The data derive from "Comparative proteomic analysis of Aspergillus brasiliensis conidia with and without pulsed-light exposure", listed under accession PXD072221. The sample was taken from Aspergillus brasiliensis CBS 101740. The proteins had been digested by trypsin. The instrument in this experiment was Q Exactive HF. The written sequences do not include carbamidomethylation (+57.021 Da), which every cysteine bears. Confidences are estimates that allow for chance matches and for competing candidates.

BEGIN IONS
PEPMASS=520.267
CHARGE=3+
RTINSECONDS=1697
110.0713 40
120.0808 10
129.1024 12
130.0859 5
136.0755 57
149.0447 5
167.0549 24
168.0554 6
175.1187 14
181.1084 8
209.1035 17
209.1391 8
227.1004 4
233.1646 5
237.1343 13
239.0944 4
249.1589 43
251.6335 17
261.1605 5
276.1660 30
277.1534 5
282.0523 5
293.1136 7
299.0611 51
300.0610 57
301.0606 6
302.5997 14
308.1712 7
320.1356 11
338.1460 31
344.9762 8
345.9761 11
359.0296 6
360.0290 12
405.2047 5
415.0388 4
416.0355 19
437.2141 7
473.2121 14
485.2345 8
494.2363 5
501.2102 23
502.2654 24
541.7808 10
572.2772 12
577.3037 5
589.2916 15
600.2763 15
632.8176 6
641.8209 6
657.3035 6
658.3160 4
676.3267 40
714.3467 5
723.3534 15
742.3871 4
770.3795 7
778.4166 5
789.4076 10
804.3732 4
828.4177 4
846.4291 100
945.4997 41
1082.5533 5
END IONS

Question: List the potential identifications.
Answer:
1. IYEAHVGISSPETR, firm

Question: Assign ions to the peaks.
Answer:
y1 175.1187
y2 276.1660
y3 405.2047
y4 502.2654
y4^2+ 251.6335
y5 589.2916
y6 676.3267
y7 789.4076
y8 846.4291
y9 945.4997
y10 1082.5533
y10^2+ 541.7808
y11^2+ 577.3037
y12^2+ 641.8209
y13^2+ 723.3534
b2 277.1534
b7 770.3795
y4-17 485.2345
y6-18 658.3160
y8-18 828.4177
y12-18^2+ 632.8176
y13-18^2+ 714.3467
a2 249.1589
a7 742.3871
int(AH-28) 181.1084
int(AH) 209.1035
int(HV-28) 209.1391
int(PE) 227.1004
int(HV) 237.1343
int(YE) 293.1136
int(AHV) 308.1712
int(EAH-18) 320.1356
int(EAH) 338.1460
int(EAHV) 437.2141
int(YEAH) 501.2102
immonium H 110.0713
immonium Y 136.0755

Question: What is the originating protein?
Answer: 1,4-alpha-glucan-branching enzyme (ASPBRDRAFT_165825, A0A1L9UZT2), residues 190 to 203.

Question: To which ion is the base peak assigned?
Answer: The ion observed at m/z 846.4291 is y8. It represents the last 8 residues (GISSPETR), charge 1+.

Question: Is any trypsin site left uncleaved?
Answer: No.

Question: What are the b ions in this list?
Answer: b2 and b7.